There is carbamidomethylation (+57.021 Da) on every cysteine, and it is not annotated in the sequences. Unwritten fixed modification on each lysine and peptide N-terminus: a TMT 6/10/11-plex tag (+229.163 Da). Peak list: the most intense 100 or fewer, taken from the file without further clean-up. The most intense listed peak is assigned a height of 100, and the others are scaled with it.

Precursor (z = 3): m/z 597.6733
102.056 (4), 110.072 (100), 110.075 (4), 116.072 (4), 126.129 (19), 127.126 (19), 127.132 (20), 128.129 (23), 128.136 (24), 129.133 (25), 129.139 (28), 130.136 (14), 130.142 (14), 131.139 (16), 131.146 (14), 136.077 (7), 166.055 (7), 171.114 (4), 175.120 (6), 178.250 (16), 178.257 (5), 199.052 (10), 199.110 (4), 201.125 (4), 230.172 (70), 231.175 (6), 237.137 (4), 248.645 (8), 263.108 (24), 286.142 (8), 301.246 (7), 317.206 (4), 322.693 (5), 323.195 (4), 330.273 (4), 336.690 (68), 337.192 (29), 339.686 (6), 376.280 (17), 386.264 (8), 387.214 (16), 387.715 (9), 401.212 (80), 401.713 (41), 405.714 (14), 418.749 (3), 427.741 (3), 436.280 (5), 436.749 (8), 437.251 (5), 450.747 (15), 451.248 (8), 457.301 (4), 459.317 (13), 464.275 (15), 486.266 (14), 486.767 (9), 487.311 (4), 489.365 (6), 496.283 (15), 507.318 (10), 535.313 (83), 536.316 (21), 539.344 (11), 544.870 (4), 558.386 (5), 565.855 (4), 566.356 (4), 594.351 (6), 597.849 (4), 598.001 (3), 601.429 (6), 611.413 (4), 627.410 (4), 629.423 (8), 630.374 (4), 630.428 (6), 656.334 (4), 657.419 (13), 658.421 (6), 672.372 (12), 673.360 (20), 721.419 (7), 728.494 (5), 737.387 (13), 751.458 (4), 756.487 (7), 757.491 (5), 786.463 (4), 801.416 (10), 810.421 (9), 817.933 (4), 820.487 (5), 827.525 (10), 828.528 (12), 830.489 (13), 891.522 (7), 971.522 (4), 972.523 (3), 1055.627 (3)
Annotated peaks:
- 166.055: y1 +M[Oxidation]
- 263.108: y2 +P
- 721.419: y4 +TK
- 820.487: y5 +V
- 891.522: y6 +A
- 317.206: b1 +S
- 464.275: b2 +F
- 535.313: b3 +A
- 672.372: b4 +H
- 336.690: b4++
- 801.416: b5 +E
- 401.212: b5++
- 450.747: b6++ +V
- 971.522: b7 +A
- 486.266: b7++
- 199.110: y2-CH4SO
- 657.419: y4-CH4SO
- 756.487: y5-CH4SO
- 827.525: y6-CH4SO
- 436.280: a2
- 507.318: a3
- 171.114: int VA
- 201.125: int VT
- 459.317: int TK
- 558.386: int VTK
- 629.423: int AVTK
- 102.056: E immonium
- 110.072: H immonium
- 230.172: cleaved tag
- 126.129: tag reporter
- 127.126: tag reporter
- 127.132: tag reporter
- 128.129: tag reporter
- 128.136: tag reporter
- 129.133: tag reporter
- 129.139: tag reporter
- 130.136: tag reporter
- 130.142: tag reporter
- 131.139: tag reporter
- 131.146: tag reporter
- 231.175: cleaved tag isotope
- 337.192: b4++ isotope
- 401.713: b5++ isotope
- 451.248: b6++ isotope
- 486.767: b7++ isotope
- 536.316: b3 isotope
- 630.428: int AVTK isotope
- 658.421: y4-CH4SO isotope
- 757.491: y5-CH4SO isotope
- 972.523: b7 isotope
Candidate: SFAHEVAVTKPM[Oxidation] [high]
Mods: oxidation on M12 | Error: +9.9 ppm | Matched intensity: 73% | Protein match: Trimethylamine-N-oxide reductase (Cytochrome c) (Dhaf_1279, B8G217) | Position in protein: 351-362 | Species: Desulfitobacterium hafniense | Cleavage: one end was not made by the enzyme | Order taken from the database: T9-K10

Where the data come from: The analysed material came from Desulfitobacterium hafniense DCB-2. Recorded for this sample: strain: DCB-2; material: cells; extract: OFF-Gel peptide fraction; fraction: 09. Proteins were digested with trypsin. Spectra were recorded on Orbitrap Fusion Lumos using HCD fragmentation.